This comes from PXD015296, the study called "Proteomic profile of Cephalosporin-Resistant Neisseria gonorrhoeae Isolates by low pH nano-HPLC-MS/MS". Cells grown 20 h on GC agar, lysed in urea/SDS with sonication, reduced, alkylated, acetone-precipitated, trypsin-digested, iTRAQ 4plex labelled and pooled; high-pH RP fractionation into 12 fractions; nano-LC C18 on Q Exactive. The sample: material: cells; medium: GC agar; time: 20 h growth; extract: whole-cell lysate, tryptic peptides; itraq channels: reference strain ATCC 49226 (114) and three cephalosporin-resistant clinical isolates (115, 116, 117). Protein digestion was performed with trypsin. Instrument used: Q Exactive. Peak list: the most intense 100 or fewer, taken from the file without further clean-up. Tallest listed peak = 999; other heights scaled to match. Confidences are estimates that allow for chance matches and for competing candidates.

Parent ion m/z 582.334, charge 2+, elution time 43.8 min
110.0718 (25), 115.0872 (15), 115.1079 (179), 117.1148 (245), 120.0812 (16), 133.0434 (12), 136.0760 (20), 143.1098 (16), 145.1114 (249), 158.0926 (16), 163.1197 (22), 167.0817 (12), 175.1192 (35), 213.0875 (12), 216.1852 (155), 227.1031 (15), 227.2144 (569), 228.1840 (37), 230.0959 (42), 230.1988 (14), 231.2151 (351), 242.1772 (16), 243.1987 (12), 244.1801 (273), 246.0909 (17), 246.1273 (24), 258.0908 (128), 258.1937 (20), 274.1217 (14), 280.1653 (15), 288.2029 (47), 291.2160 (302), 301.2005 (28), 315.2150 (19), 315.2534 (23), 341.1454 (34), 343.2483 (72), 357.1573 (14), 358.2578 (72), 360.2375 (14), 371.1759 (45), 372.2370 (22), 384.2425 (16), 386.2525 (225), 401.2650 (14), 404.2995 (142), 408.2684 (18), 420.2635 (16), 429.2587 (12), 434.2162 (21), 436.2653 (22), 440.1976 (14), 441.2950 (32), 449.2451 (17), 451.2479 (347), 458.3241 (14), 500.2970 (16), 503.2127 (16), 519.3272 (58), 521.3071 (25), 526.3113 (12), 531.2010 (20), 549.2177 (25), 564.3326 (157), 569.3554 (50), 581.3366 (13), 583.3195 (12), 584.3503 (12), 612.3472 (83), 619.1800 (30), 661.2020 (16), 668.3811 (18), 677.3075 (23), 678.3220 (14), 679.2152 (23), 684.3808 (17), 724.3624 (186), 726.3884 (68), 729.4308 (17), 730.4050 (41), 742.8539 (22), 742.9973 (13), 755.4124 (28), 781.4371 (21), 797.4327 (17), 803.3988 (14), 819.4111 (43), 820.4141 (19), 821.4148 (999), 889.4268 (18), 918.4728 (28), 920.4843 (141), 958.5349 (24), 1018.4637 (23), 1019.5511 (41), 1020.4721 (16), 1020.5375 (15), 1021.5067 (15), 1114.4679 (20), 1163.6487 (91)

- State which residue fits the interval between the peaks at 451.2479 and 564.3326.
  Spacing 113.0847 -> leucine or isoleucine (L/I), residue mass 113.0841.

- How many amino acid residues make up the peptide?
  A total of 7 residues.

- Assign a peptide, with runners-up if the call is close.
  {"(itraq4)-VVPC(cam)IC(cam)K(itraq4)": "90%"}

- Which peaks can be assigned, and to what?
  tag reporter: 115.1079
tag reporter: 117.1148
imm(C(cam)): 133.0434
cleaved tag: 145.1114
a1: 216.1852
internal PC(cam)-CO: 230.0959
b1: 244.1801
internal C(cam)I-CO: 246.1273
internal PC(cam): 258.0908
internal C(cam)I: 274.1217
y1: 291.2160
a2: 315.2534
b2: 343.2483
internal PC(cam)I: 371.1759
y2-NH3: 434.2162
y2: 451.2479
y3: 564.3326
y4: 724.3624
y5: 821.4148
y6: 920.4843
Apparently also in the isolation window: (itraq4)-IGAPENAPAK(itraq4)QPDQVDIK(itraq4) (4+), giving b2 315.2150, b3 386.2525, y2 404.2995, y3 519.3272, b5 612.3472, b6 726.3884, b7 797.4327, y7 958.5349